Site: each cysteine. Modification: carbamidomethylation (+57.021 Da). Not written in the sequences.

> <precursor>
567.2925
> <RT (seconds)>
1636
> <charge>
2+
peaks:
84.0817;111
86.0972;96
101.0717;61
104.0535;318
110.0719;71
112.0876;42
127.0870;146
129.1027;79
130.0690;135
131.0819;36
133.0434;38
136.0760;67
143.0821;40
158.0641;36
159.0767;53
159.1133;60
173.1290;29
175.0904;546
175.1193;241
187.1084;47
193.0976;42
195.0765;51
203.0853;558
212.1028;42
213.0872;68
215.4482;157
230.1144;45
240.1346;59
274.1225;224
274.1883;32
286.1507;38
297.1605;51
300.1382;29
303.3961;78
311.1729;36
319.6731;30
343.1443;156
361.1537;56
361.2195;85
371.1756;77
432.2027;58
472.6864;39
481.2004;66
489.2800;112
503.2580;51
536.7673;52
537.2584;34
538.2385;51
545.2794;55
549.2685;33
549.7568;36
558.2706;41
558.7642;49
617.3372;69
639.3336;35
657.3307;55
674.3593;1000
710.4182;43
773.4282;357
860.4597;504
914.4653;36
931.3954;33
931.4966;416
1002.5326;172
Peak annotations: {"101.0717": "imm. Q", "104.0535": "imm. M", "112.0876": "imm. R-NH3", "131.0819": "AS-CO internal", "143.0821": "AA internal", "159.0767": "AS internal", "159.1133": "SV-CO internal", "175.0904": "a2", "175.1193": "y1", "187.1084": "SV internal", "203.0853": "b2", "212.1028": "AAS-H2O internal", "230.1144": "AAS internal", "274.1225": "b3", "274.1883": "y2", "343.1443": "b4-H2O", "361.1537": "b4", "361.2195": "y3", "489.2800": "y4", "617.3372": "y5", "657.3307": "y6-NH3", "674.3593": "y6", "773.4282": "y7", "860.4597": "y8", "914.4653": "y9-NH3", "931.4966": "y9", "1002.5326": "y10"}
Suggested sequence: MAASVGQQSVR (0.99)
Calculated mass: 1132.5659 Da | Bond coverage: 10 of 10

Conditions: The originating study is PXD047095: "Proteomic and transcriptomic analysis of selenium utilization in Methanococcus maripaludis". The sample originates from Methanococcus maripaludis. The sample: strain: JJ (DSM 2067); genome: CP026606; material: cells; medium: McSe medium. Peptides were generated by digestion with trypsin. How were the spectra acquired? On Q Exactive, using HCD.